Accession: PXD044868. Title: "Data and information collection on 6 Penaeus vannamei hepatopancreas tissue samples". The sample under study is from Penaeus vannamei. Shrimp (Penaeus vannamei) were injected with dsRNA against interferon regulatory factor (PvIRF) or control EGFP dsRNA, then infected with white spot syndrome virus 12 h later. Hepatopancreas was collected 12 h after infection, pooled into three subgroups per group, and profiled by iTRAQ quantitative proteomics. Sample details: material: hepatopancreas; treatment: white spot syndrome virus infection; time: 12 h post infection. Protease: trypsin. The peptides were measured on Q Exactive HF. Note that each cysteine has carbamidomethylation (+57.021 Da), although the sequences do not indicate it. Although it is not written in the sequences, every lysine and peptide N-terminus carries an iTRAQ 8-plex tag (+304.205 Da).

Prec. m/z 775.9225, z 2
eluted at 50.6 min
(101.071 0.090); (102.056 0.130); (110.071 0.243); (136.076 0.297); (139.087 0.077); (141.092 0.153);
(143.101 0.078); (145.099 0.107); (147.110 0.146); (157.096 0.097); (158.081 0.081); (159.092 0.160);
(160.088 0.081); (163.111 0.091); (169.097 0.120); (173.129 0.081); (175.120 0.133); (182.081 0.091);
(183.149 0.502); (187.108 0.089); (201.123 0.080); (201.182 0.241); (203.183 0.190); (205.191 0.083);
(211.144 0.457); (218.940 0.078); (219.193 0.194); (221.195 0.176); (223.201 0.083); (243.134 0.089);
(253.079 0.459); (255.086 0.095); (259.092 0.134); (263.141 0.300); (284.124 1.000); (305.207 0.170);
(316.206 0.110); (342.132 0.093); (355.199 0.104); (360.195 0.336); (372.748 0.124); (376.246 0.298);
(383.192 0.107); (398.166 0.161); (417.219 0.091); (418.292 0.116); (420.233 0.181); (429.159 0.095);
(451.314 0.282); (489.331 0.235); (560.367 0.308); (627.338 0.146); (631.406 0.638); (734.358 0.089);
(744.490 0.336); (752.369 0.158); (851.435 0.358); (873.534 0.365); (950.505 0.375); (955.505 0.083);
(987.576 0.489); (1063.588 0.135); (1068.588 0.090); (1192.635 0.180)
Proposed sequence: AIAAIENPADVY (high, 99%)
PTMs: only the fixed ones | Formula: C63[13C]7H111N16[15N]O22 | Mass error: +0.6 ppm | Bond coverage: 8 of 11 | Measured neutral mass: 1549.830 Da | Specificity: one end was not made by the enzyme
Fragment assignments: 182.081 = y1, 376.246 = b1, 489.331 = b2, 560.367 = b3, 631.406 = b4, 744.490 = b5, 873.534 = b6, 987.576 = b7, 284.124 = int(PAD), 383.192 = int(PADV), 398.166 = int(NPAD), 102.056 = immonium E, 136.076 = immonium Y